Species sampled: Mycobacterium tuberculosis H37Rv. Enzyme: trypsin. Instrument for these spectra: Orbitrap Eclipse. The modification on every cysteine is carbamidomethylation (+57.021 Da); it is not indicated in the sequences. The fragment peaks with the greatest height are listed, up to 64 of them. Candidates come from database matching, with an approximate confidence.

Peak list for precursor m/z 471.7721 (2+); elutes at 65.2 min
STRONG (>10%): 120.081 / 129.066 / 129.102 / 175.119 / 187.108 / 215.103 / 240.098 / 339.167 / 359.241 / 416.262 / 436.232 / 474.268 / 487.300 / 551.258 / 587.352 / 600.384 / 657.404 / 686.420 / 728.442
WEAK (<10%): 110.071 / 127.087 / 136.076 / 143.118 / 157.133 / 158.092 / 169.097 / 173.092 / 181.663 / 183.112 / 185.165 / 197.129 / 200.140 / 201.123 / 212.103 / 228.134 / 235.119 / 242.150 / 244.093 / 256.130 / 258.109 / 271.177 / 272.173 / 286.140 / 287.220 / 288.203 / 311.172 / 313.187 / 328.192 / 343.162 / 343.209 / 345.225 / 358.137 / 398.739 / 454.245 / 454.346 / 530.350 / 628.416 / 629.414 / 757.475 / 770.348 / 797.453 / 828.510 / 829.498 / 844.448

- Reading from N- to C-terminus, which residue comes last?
  R, arginine.

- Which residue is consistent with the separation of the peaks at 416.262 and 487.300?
  Here the gap is 71.038, a match for alanine (A) with its residue mass of 71.037.

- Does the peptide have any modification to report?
  No reportable modification.

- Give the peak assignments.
  y8 (728.442), a2 (187.108), y7 (657.404), y5 (487.300), y1 (175.119), b2 (215.103), y4 (416.262), int. AG (129.066), y6 (600.384), b4 (343.162), y3 (345.225), int. AGL (242.150), y1-NH3 (158.092), int. VAG (228.134), b3 (286.140), int. AGLA (313.187)

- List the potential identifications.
  DVAGLAAAVR
Conf.: 99%
Likely also present: EQVLDALR/2 at m/z 472.26, with b2 (258.109), y2 (288.203), y3 (359.241), y4 (474.268), y5 (587.352), y6 (686.420)